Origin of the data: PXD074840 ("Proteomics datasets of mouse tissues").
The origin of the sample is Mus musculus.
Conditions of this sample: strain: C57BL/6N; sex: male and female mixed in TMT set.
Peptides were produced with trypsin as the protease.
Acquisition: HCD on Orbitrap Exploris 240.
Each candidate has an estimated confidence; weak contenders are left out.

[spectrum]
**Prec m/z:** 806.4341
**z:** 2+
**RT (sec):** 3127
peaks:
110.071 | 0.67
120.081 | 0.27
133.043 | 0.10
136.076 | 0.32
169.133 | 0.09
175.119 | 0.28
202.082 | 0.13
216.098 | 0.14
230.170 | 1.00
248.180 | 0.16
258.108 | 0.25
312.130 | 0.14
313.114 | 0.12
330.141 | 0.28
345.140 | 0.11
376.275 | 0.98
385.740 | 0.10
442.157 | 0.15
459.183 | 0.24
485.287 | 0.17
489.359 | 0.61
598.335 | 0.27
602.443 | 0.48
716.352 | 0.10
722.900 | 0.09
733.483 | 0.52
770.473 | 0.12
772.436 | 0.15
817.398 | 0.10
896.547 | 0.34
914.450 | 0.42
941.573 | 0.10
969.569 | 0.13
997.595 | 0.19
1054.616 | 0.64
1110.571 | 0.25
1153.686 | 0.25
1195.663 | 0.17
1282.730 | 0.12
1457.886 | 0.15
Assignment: NSQEVGTYMLLK[TMT6plex]
Posterior probability: 0.99
Modified residues: a TMT 6/10/11-plex tag on K12 | Elemental formula: C68[13C]4H119N16[15N]O22S | Calculated mass: 1610.8541 Da | Mass error: -0.3 ppm | Bonds covered: 10 of 11 | From protein: Alanine--glyoxylate aminotransferase 2, mitochondrial (Agxt2, Q3UEG6) | Protein positions: 405-416
Peak assignments: 136.076 = immonium Y, 202.082 = b2, 216.098 = internal-SQ, 230.170 = whole tag, 258.108 = internal-QE, 312.130 = b3-H2O, 313.114 = b3-NH3, 330.141 = b3, 345.140 = internal-SQE, 376.275 = y1, 442.157 = b4-NH3, 459.183 = b4, 489.359 = y2, 602.443 = y3, 733.483 = y4, 896.547 = y5, 997.595 = y6, 1054.616 = y7, 1153.686 = y8, 1282.730 = y9